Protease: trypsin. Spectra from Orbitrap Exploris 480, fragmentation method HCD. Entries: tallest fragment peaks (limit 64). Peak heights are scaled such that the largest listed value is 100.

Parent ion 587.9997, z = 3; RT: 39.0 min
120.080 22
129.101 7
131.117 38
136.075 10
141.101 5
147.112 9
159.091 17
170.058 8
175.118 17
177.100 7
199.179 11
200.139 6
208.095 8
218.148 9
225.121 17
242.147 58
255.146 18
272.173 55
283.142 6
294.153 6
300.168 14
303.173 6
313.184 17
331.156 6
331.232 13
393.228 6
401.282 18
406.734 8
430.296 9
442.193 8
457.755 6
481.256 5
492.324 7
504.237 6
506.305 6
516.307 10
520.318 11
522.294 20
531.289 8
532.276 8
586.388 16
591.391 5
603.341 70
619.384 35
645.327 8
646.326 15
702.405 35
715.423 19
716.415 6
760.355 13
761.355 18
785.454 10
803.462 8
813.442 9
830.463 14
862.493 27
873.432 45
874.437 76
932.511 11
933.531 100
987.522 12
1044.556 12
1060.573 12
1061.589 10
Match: LIGHVVPSEQVSDILR
Conf.: 0.99
Modified residues: none; Theoretical neutral mass: 1760.9785 Da; Precursor mass error: -0.7 ppm; Intensity explained: 28%; Precursor neutral mass: 1760.977 Da
Peak annotations: 175.12: y1; 401.28: y3; 516.31: y4; 603.34: y5; 702.41: y6; 830.46: y7; 520.32: b5; 619.38: b6; 803.46: b8; 932.51: b9; 1060.57: b10; 813.44: y7-NH3; 406.73: y7-H2O++; 785.45: b8-H2O; 393.23: b8-H2O++; 457.76: b9-H2O++; 199.18: a2; 492.32: a5; 591.39: a6; 294.15: int. GHV